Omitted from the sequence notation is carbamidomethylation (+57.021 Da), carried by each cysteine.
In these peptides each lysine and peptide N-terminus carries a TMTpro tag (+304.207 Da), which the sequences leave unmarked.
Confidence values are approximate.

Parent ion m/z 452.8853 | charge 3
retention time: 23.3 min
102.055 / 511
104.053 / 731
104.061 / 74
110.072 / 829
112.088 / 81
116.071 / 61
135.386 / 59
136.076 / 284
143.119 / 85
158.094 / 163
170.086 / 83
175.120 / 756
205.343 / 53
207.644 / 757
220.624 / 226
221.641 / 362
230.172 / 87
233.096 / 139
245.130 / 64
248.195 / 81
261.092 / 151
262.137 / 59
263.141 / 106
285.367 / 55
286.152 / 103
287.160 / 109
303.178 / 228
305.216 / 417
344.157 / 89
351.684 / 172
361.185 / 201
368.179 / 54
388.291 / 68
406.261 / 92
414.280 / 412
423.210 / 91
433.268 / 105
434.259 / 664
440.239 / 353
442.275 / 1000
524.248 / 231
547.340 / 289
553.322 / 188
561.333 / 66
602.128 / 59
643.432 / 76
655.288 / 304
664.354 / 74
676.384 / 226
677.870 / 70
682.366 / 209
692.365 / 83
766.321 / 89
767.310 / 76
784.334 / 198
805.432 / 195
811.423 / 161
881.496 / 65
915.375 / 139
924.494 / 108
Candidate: HMEMYADR
Est. probability: 99%
Mods: only the fixed ones
Elemental formula: C51[13C]7H90N14[15N]2O17S2
Precursor mass error: +4.0 ppm
Intensity explained: 58%
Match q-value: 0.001
Source protein: Acetyl-CoA carboxylase 1 (Acaca, Q5SWU9)
Protein's organism: Mus musculus
Measured neutral mass: 1355.634 Da
Residues whose order the peaks leave open: A6-D7
Labelled peaks:
m/z 102.055: immonium E
m/z 104.053: immonium M
m/z 110.072: immonium H
m/z 112.088: immonium R-NH3
m/z 136.076: immonium Y
m/z 158.094: y1-NH3
m/z 175.120: y1
m/z 221.641: b1++
m/z 233.096: int ME-CO
m/z 261.092: int ME
m/z 287.160: b2++
m/z 305.216: tag ion
m/z 344.157: y3-NH3
m/z 351.684: b3++
m/z 361.185: y3
m/z 414.280: a1
m/z 442.275: b1
m/z 524.248: y4
m/z 655.288: y5
m/z 766.321: y6-H2O
m/z 767.310: y6-NH3
m/z 784.334: y6
m/z 915.375: y7

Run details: The analysed material came from Mus musculus. Sample conditions: material: medial prefrontal cortex. Proteins were digested with trypsin. Tandem mass spectra were obtained on Orbitrap Fusion Lumos.